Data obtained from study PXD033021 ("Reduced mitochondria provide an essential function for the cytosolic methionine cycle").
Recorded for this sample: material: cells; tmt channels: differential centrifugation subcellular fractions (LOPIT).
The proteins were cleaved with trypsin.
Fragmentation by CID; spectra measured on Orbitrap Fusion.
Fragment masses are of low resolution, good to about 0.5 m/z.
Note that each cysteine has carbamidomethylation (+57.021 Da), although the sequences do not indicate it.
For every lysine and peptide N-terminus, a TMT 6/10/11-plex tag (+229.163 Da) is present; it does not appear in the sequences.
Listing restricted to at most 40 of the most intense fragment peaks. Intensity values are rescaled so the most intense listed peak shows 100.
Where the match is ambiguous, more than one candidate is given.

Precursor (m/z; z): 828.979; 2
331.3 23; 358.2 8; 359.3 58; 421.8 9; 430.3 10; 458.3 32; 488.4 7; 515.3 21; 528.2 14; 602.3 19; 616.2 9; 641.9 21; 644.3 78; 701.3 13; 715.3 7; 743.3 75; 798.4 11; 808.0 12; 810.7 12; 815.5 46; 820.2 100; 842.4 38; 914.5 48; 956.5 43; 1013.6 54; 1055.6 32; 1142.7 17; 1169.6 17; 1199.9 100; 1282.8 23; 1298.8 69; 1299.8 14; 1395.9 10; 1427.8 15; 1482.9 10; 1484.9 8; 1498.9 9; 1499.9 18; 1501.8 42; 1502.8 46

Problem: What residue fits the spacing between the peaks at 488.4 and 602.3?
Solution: The two peaks differ by 113.9; this matches asparagine (N), residue mass 114.0.

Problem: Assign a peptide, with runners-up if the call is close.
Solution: {"EVGEVVNVNIISR": "99%"}

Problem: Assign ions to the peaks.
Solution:
| m/z | ion |
|---|---|
| 488.4 | y4 |
| 602.3 | y5 |
| 701.3 | y6 |
| 815.5 | y7 |
| 914.5 | y8 |
| 1013.6 | y9 |
| 1142.7 | y10 |
| 1199.9 | y11 |
| 1298.8 | y12 |
| 359.3 | b1 |
| 458.3 | b2 |
| 515.3 | b3 |
| 644.3 | b4 |
| 743.3 | b5 |
| 842.4 | b6 |
| 956.5 | b7 |
| 1055.6 | b8 |
| 1169.6 | b9 |
| 1282.8 | b10 |
| 1395.9 | b11 |
| 1482.9 | b12 |
| 358.2 | y3-NH3 |
| 798.4 | y7-NH3 |
| 331.3 | a1 |
| 430.3 | a2 |
| 715.3 | a5 |
| 820.2 | prec-H2O++ |
| 1299.8 | y12 isotope |

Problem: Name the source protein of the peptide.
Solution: Polyadenylate-binding protein 8 (PAPYR_6708, A0ABQ8UKF4), residues 458 to 470; number of other genes with the same peptide: 1.

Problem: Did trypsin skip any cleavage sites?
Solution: Zero missed sites.